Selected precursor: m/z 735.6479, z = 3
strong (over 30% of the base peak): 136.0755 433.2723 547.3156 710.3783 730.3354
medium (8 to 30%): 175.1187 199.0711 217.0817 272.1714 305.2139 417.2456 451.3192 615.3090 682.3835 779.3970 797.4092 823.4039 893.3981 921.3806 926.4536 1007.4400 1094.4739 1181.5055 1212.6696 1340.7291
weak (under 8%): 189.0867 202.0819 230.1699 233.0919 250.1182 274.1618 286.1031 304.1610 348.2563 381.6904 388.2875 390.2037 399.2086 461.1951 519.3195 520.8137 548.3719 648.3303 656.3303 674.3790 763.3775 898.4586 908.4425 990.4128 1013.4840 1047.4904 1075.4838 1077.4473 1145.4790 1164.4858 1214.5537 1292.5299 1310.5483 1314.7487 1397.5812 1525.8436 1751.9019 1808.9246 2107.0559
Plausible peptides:
#1 (tmtpro)-QNYSESSNYDS(ph)ELER, 0.99
Monoisotopic mass: 2203.9231 Da
Precursor mass error: -0.6 ppm
Protein match: Transcriptional regulator ATRX (Atrx, A0A8I6GFB1)
Protein positions: 795-809
Species: Rattus norvegicus
Measured neutral mass: 2203.922 Da
Residues whose order the peaks leave open: S7-N8, Y9-E12
Peak assignments: {"136.0755": "immonium Y", "175.1187": "y1", "189.0867": "internal-SE-CO", "199.0711": "internal-SE-H2O", "202.0819": "internal-SN", "217.0817": "internal-SE", "304.1610": "y2", "305.2139": "whole tag", "417.2456": "y3", "433.2723": "b1", "519.3195": "a2", "547.3156": "b2", "615.3090": "y5-H3PO4", "682.3835": "a3", "710.3783": "b3", "730.3354": "y6-H3PO4", "779.3970": "b4-H2O", "797.4092": "b4", "893.3981": "y7-H3PO4", "898.4586": "a5", "908.4425": "b5-H2O", "926.4536": "b5", "1007.4400": "y8-H3PO4", "1013.4840": "b6", "1094.4739": "y9-H3PO4", "1181.5055": "y10-H3PO4", "1214.5537": "b8", "1310.5483": "y11-H3PO4", "1397.5812": "y12-H3PO4"}

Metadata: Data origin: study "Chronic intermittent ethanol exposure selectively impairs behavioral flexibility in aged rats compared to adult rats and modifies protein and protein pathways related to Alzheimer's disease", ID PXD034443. Sample organism: Rattus norvegicus. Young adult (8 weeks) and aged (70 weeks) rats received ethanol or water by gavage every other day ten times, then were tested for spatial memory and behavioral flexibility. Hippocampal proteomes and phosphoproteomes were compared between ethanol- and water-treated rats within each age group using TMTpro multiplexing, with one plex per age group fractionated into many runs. Recorded for this sample: material: hippocampus; time: aged (70 weeks old at start); extract: phosphopeptide enrichment; tmt mix: ethanol gavage and water gavage rats; fraction: 11. Digestion of the proteins employed trypsin. Spectra were acquired on Q Exactive HF.